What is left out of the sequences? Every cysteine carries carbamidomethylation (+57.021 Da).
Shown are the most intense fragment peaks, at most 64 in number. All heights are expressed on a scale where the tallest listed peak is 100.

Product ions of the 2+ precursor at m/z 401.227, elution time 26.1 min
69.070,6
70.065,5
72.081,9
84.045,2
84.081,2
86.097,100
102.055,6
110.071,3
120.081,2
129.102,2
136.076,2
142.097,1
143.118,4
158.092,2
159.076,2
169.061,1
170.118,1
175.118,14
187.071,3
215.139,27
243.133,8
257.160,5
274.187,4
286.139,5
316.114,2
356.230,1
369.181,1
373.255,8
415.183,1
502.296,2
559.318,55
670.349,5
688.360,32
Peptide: IEGEVVR
Certainty: firm
Mods: none
Formula: C34H60N10O12
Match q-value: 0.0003
Stretches of unproven order: none
Assigned peaks:
immonium V: 72.081
immonium E-18: 84.045
immonium L/I: 86.097
immonium E: 102.055
y1-17: 158.092
int EG-28: 159.076
int EG-18: 169.061
y1: 175.118
int EG: 187.071
a2: 215.139
b2: 243.133
y2-17: 257.160
y2: 274.187
int GEV: 286.139
int EGE: 316.114
y3-17: 356.230
y3: 373.255
int EGEV: 415.183
y4: 502.296
y5: 559.318
y6-18: 670.349
y6: 688.360

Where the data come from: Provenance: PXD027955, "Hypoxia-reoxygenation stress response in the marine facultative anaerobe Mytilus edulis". The specimen is from Mytilus edulis. Sample conditions: material: digestive gland mitochondria; extract: phosphoprotein enrichment; treatment: normoxic control. The protein sample was treated with trypsin for digestion. Instrument | Q Exactive.